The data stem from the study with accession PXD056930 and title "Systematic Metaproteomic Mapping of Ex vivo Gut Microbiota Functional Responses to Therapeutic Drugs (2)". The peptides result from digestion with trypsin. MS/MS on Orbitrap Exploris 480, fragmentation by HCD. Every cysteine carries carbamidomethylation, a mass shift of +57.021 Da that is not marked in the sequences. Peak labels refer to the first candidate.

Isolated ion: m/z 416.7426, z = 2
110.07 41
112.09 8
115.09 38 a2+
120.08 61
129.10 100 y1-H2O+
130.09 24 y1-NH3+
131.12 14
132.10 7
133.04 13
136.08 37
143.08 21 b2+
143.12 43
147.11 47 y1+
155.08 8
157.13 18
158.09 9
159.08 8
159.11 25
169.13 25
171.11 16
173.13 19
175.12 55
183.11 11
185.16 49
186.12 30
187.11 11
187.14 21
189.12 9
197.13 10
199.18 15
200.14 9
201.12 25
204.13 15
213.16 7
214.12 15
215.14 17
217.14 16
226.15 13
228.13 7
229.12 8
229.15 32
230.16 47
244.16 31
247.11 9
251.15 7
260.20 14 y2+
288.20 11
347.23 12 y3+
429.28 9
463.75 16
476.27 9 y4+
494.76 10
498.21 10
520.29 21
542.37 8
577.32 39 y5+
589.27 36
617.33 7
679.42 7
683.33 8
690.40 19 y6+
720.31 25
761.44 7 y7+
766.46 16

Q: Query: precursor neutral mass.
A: The neutral mass is 831.471 Da, from (m/z − 1.00728) × 2.

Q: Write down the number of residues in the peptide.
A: 8 residues long.

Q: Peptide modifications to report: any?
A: Negative.

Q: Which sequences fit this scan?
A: AAITESLK (confident)

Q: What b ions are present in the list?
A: b2.